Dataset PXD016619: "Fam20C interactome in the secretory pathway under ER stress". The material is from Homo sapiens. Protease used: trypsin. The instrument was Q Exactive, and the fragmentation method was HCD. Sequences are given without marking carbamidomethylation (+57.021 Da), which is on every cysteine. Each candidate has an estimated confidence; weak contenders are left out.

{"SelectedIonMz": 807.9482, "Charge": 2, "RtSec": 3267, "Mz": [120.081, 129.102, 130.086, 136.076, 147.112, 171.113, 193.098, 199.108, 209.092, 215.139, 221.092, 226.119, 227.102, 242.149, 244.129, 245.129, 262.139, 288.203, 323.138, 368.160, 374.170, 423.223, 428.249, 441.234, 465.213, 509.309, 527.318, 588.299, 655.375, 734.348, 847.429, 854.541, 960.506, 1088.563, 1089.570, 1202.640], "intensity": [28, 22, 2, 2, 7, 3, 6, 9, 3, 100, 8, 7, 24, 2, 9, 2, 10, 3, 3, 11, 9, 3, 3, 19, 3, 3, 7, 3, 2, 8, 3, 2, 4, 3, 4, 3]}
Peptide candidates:
1. VADKIQLINNMLDK, 99%
Elemental formula: C70H123N19O22S
Monoisotopic mass: 1613.8811 Da
Precursor error: +0.5 ppm
Intensity explained: 26%
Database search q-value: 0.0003
Species: Homo sapiens
Measured neutral mass: 1613.882 Da
Order taken from the database: V1-A2, D3-I5, N9-L12
Peak identities: 129.102: y(1)-H2O, 130.086: y(1)-NH3, 147.112: y(1), 171.113: b(2), 244.129: y(2)-H2O, 262.139: y(2), 509.309: b(5)-H2O, 527.318: b(5), 655.375: b(6), 734.348: y(6), 847.429: y(7), 960.506: y(8), 1088.563: y(9), 1089.570: y(9) M+1